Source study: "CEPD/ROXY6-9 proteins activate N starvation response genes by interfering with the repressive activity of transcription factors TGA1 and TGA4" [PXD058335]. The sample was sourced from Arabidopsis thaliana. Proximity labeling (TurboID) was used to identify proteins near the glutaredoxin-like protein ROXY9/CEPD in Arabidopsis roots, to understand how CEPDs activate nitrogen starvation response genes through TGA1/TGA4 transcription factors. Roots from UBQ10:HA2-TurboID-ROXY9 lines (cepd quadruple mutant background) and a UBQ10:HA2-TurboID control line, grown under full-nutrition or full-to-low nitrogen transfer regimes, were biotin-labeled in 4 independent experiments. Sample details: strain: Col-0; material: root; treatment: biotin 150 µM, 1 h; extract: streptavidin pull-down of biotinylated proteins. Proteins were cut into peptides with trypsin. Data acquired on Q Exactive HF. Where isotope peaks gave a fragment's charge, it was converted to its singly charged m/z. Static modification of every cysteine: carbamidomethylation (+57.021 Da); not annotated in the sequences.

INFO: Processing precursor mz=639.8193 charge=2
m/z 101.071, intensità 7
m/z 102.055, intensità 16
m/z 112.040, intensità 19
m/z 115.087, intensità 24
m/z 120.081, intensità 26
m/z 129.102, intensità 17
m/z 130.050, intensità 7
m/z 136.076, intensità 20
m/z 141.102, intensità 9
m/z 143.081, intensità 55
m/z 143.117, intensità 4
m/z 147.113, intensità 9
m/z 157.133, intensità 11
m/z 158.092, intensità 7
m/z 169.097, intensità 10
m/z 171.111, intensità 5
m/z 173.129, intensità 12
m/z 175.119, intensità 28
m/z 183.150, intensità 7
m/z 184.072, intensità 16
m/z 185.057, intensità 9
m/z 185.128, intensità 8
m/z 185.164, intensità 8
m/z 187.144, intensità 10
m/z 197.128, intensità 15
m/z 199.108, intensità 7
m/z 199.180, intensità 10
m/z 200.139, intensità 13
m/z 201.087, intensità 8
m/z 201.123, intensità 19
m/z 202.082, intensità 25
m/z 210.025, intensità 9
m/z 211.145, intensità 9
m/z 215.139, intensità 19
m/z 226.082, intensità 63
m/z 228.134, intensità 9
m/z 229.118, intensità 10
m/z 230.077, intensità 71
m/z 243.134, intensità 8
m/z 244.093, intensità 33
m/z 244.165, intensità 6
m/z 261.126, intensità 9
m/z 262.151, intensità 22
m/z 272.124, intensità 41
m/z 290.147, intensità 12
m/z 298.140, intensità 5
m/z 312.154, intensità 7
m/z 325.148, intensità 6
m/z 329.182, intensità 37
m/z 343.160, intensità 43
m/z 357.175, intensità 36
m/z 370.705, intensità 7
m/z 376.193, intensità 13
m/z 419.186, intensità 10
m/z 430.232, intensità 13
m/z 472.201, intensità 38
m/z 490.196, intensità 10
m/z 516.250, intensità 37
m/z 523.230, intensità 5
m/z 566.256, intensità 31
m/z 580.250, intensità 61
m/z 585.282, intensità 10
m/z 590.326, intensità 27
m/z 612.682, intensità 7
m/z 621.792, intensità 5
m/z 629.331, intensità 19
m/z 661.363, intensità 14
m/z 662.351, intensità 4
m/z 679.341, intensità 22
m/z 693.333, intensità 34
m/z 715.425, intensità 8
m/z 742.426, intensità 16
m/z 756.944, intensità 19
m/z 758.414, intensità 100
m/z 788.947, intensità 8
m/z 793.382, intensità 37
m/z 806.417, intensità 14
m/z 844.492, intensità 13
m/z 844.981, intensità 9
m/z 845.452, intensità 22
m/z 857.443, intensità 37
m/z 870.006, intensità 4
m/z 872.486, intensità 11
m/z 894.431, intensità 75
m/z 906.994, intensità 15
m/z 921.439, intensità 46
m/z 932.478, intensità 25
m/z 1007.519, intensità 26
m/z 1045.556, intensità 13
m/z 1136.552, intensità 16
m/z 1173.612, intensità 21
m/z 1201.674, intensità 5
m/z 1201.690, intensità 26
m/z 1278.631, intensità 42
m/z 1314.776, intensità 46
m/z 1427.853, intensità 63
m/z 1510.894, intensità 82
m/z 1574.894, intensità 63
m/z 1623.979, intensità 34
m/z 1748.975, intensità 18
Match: AAELTNLFES(+27.99)R
Chance of being right: 85%
Next best: anything else, 15%
PTMs: formylation on S10 | Chemical formula: C55H87N15O20 | Monoisotopic mass: 1277.6252 Da | Matched intensity: 21% | Neutral mass: 1277.624 Da | Residues the ladder does not order: none
Ions assigned:
  894.431 y7
  143.081 b2
  1278.631 parent
  272.124 b3
  793.382 y6
  566.256 y4
  175.119 y1
  120.081 imm F
  1007.519 y8
  115.087 a2
  679.341 y5
  102.055 imm E
  1136.552 y9
  290.147 y2
  419.186 y3
  158.092 y1-NH3